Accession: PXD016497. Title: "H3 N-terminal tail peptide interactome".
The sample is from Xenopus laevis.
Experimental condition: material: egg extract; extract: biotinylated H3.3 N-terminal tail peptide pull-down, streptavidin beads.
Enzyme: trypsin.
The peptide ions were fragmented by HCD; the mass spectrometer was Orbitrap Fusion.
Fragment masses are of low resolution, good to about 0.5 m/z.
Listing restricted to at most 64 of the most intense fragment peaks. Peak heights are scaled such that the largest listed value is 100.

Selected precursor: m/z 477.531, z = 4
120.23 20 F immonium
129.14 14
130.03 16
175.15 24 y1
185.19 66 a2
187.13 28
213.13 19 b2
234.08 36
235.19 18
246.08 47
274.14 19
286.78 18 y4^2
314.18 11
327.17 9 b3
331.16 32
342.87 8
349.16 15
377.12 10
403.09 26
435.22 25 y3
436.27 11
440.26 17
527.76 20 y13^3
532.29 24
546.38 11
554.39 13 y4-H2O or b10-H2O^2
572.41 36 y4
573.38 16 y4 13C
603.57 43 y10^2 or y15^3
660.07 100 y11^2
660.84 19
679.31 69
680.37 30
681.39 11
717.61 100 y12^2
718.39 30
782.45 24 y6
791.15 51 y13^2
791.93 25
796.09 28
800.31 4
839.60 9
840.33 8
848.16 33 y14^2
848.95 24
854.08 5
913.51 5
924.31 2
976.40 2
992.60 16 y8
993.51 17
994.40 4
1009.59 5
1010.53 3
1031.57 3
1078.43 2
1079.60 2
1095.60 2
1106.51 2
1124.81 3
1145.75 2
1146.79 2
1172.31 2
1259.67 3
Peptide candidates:
1. VLNFDIGRPLPLHFLR, very likely, 95%
Modified residues: none
Formula: C91H143N25O20
Monoisotopic mass: 1906.0941 Da
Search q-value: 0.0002
Measured neutral mass: 1906.095 Da